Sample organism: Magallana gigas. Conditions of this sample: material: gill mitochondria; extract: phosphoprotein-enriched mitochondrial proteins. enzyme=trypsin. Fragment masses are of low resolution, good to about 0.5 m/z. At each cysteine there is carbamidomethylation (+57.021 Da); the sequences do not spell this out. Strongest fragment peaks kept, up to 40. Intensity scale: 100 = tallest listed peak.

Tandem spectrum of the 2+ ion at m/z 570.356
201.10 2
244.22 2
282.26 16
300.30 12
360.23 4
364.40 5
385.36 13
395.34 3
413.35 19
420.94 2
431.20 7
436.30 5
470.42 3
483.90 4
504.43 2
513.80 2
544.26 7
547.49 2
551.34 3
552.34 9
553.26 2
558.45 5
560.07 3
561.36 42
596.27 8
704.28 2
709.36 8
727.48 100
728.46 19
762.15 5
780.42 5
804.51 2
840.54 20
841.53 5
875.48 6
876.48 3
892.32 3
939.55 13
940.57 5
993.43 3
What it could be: {"LSVLPLDAAIK": 0.99}
PTMs: none
Theoretical neutral mass: 1138.6962 Da
Assigned peaks: 201.10 = b2, 282.26 = b3-H2O, 300.30 = b3, 364.40 = y7(2+), 385.36 = a4 or y4-NH3, 395.34 = b4-H2O, 413.35 = b4, 420.94 = y8(2+), 470.42 = y9(2+), 513.80 = y10(2+), 561.36 = precursor-H2O(2+), 709.36 = y7-H2O, 727.48 = y7, 728.46 = y7 M+1, 840.54 = y8, 841.53 = y8 M+1, 939.55 = y9, 940.57 = y9 M+1, 993.43 = b10